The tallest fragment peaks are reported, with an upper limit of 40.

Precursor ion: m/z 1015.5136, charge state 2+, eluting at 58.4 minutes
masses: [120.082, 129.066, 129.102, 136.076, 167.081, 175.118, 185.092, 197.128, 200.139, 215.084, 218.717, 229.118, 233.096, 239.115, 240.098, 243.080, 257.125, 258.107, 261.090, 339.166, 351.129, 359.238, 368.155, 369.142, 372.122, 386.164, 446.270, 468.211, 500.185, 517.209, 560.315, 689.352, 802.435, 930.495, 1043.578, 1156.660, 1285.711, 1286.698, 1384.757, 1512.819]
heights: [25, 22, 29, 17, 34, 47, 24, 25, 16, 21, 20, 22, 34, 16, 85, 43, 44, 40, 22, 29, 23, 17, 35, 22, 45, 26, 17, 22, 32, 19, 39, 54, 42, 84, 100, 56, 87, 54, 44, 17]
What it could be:
1) EMEQQVEILQLENSLAR | firm, 99%
Molecular formula: C85H144N24O31S
Mass error: -1.2 ppm
Bond coverage: 13 of 16
Measured neutral mass: 2029.013 Da
Order taken from the database: E1-M2, E3-Q4, L15-A16
Fragment ions:
- 175.12: y1
- 229.12: internal-VE
- 233.10: a2
- 240.10: internal-EQ-H2O
- 243.08: b2-H2O
- 257.13: internal-QQ
- 258.11: internal-EQ
- 261.09: b2
- 359.24: y3
- 368.16: internal-EQQ-H2O
- 372.12: b3-H2O
- 386.16: internal-EQQ
- 446.27: y4
- 500.19: b4-H2O
- 560.32: y5
- 689.35: y6
- 802.44: y7
- 930.50: y8
- 1043.58: y9
- 1156.66: y10
- 1285.71: y11
- 1384.76: y12
- 1512.82: y13

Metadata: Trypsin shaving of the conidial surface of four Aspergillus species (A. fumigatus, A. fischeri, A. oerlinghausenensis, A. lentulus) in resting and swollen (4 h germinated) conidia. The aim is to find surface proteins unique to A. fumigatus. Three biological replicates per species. Experimental condition: material: conidial surface peptides (trypsin shaving); medium: potato dextrose agar. The protein sample was treated with trypsin for digestion. For these measurements the instrument was Q Exactive HF.